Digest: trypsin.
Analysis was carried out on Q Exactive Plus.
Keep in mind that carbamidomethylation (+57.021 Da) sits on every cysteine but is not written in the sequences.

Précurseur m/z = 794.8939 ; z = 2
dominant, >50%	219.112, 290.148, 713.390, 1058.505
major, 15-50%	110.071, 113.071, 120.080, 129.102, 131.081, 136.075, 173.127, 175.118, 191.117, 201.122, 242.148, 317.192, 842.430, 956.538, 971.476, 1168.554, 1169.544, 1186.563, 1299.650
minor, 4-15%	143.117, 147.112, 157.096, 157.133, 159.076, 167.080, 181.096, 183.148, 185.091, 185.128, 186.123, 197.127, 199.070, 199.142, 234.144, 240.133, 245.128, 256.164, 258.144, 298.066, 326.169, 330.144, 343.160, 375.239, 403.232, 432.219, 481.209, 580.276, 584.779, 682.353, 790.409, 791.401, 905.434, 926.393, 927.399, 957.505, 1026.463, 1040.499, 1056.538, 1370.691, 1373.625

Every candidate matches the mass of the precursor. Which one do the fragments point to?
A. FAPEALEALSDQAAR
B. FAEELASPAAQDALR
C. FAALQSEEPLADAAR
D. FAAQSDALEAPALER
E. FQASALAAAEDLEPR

Option C. b and y ions matched to peaks: 4 for A, 3 for B, 13 for C, 5 for D and 2 for E.

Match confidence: probable
Assigned peaks:
  120.08 immonium F
  157.13 internal AL-CO
  175.12 y(1)
  185.13 internal AL
  191.12 a(2)
  219.11 b(2)
  242.15 internal LQ
  256.16 internal AAL
  290.15 b(3)
  317.19 y(3)
  375.24 a(4)
  403.23 b(4)
  432.22 y(4)
  584.78 y(11)-H2O^2
  713.39 y(7)
  842.43 y(8)
  971.48 y(9)
  1040.50 y(10)-H2O
  1058.51 y(10)
  1168.55 y(11)-H2O
  1169.54 y(11)-NH3
  1186.56 y(11)
  1299.65 y(12)
  1370.69 y(13)